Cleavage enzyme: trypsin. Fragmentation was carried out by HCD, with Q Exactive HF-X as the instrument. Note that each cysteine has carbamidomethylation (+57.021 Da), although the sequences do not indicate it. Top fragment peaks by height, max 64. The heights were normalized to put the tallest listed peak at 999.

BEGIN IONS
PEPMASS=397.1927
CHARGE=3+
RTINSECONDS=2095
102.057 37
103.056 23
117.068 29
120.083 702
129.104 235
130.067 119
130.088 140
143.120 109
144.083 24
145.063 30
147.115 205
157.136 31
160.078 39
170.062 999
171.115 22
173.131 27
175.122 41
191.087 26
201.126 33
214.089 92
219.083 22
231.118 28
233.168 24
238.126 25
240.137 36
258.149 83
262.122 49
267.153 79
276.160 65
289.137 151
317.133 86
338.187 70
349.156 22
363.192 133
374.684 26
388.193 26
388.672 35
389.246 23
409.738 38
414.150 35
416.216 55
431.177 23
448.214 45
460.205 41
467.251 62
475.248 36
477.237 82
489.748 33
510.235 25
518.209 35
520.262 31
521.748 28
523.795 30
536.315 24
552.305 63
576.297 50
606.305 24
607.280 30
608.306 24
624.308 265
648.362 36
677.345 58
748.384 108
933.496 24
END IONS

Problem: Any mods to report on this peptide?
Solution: Yes, specifically oxidation on M3.

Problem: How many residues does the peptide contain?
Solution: Residues: 9.

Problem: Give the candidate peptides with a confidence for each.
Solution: FFM[Oxidation]ATTHYR, 0.99

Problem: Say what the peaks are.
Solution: 120.083: immonium F | 748.384: y6+ | 267.153: a2+ | 338.187: y2+ | 677.345: y5+ | 416.216: y7-CH4SO++ | 576.297: y4+ | 448.214: y7++ | 175.122: y1+ | 475.248: y3+ | 489.748: y8-CH4SO++ | 521.748: y8++ | 238.126: y3++

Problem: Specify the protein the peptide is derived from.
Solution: Cysteine--tRNA ligase (cysS, A0A2R7ZQV7, Carnobacterium divergens), residues 296 to 304 (other genes whose proteins hold it: 1).